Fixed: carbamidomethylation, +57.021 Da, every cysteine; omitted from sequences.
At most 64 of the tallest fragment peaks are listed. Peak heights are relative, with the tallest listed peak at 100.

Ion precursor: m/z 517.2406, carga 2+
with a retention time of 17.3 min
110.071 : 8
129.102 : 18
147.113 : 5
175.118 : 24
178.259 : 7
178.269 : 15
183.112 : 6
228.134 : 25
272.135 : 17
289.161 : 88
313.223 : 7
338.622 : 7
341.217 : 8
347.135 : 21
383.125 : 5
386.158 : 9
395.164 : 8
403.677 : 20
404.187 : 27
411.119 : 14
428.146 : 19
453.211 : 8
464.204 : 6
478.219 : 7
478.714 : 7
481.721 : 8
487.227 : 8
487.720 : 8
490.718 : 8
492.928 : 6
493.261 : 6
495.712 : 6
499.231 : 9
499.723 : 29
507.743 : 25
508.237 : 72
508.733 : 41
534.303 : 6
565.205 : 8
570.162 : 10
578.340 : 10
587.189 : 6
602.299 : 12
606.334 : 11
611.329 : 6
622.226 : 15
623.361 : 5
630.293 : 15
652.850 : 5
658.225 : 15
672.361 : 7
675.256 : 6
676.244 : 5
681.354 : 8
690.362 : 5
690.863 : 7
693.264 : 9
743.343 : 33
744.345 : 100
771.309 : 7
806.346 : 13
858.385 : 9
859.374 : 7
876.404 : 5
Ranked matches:
* AGVLAGHDNR and an aluminium ion in place of three protons (+23.958 Da), position not fixed by the fragments 90%
Fragment matches: 289.161 (y2), 508.237 (prec-H2O++), 228.134 (b3), 175.118 (y1), 347.135 (y6++), 403.677 (y7++), 428.146 (y3), 272.135 (y2-NH3), 622.226 (y5), 411.119 (y3-NH3), 806.346 (y7), 606.334 (b7), 578.340 (a7), 693.264 (y6), 341.217 (b4), 481.721 (y9++), 453.211 (y8++), 565.205 (y4), 110.071 (imm. H), 395.164 (y7-NH3++), 313.223 (a4), 338.622 (y6-NH3++), 675.256 (y6-H2O)

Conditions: Baboons were injected in the striatum with small or large alpha-synuclein proteopathic seeds purified from Parkinson's disease brains to study prion-like spreading in primates. Proteomics of the putamen (local) and entorhinal cortex (distant) was performed to assess temporal and spatial responses to seed injection. Sample details: organism: Papio (baboon). The peptides result from digestion with trypsin. Tandem mass spectra were obtained on Orbitrap Fusion Lumos by means of HCD fragmentation.